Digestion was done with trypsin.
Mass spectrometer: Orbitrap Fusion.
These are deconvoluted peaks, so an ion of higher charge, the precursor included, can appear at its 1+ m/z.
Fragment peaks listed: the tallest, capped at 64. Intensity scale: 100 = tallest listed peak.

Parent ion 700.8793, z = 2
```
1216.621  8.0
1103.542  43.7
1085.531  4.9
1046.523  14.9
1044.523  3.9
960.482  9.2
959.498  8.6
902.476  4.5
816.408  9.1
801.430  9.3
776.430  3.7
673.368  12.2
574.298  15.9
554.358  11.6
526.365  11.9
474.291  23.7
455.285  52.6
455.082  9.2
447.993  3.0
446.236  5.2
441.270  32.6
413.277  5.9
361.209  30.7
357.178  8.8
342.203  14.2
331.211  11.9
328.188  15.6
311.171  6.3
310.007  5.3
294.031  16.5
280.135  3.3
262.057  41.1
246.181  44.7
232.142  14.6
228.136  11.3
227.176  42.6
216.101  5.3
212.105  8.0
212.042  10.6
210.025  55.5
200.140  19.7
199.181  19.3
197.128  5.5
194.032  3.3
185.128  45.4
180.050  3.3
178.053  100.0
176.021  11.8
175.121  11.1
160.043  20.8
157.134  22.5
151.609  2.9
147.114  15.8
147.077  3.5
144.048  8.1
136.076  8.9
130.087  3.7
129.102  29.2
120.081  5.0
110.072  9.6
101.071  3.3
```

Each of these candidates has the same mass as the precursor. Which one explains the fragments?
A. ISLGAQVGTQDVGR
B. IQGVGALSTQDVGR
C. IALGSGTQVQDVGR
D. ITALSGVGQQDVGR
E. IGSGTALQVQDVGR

C fits best.

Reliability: 0.99
Ion assignments: immonium Q (101.071); a2+ (157.134); y1+ (175.121); b2+ (185.128); y2+ (232.142); y3+ (331.211); y4+ (446.236); y5+ (574.298); y6+ (673.368); y7+ (801.430); y8+ (902.476); y9+ (959.498); y10+ (1046.523); y11-H2O+ (1085.531); y11+ (1103.542); y12+ (1216.621)